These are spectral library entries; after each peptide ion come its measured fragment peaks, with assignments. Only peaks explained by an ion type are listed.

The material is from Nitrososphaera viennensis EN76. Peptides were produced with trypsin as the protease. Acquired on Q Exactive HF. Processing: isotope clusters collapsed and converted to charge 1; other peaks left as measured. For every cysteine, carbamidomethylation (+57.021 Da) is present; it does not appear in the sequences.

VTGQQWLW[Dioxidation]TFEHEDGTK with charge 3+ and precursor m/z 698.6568
147.113|32 <y1>,
159.091|27 <imm. W>,
173.128|85 <a2>,
183.113|17 <b2-H2O>,
201.123|63 <b2>,
287.134|20 <int. TGQ>,
305.181|40 <y3>,
314.146|35 <int. GQQ>,
343.658|12 <y6^2+>,
420.210|25 <y4>,
549.254|22 <y5>,
641.272|15 <y10^2+>,
668.298|16 <y6-H2O>,
682.325|17 <b6-H2O>,
686.310|69 <y6>,
781.850|10 <y12-H2O^2+>,
790.850|25 <y12^2+>,
797.340|12 <y7-H2O>,
815.352|38 <y7>,
910.405|11 <y14-NH3^2+>,
962.419|77 <y8>,
1045.456|13 <y9-H2O>,
1063.471|100 <y9>,
1263.529|21 <y10-H2O>,
1281.527|16 <y10>,
1394.619|51 <y11>,
1691.738|55 <y13-NH3>
Estimated probability: 90%

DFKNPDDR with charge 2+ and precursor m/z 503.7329
70.066|8 <imm. P>,
84.081|25 <imm. K-NH3>,
120.081|11 <imm. F>,
175.119|35 <y1>,
235.108|47 <a2>,
290.146|91 <y2>,
488.214|8 <b4-NH3>,
599.241|13 <y5-NH3>,
616.267|100 <y5>,
744.362|61 <y6>,
891.430|20 <y7>
Estimated probability: 99%